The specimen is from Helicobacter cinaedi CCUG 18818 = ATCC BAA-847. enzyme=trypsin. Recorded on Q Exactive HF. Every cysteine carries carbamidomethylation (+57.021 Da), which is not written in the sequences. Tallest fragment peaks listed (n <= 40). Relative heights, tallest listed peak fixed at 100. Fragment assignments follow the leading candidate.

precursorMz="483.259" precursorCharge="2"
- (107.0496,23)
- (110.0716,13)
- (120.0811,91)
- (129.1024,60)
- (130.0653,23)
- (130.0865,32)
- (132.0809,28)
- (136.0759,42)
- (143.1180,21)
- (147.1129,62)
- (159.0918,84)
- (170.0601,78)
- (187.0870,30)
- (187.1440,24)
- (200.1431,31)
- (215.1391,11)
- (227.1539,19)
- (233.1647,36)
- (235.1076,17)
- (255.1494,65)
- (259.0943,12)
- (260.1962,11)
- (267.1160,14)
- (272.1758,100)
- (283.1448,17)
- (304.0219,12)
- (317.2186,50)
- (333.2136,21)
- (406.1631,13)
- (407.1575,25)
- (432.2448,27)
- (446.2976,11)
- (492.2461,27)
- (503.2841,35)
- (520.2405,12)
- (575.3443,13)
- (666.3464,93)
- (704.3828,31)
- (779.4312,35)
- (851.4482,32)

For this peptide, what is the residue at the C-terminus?
K, lysine.

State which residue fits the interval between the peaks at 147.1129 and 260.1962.
That is a gap of 113.0833, so it matches leucine or isoleucine (L/I) (residue mass 113.0841).

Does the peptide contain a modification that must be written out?
No, none.

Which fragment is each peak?
- 147.1129: y1 +K
- 260.1962: y2 +I
- 317.2186: y3 +G
- 432.2448: y4 +D
- 503.2841: y5 +A
- 666.3464: y6 +Y
- 779.4312: y7 +I
- 129.1024: y1-H2O
- 130.0865: y1-NH3
- 272.1758: a2
- 235.1076: int(YA)
- 407.1575: int(YADG)
- 136.0759: imm. Y
- 159.0918: imm. W

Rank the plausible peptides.
WIYADGIK
How sure: 99%

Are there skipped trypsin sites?
The peptide contains none.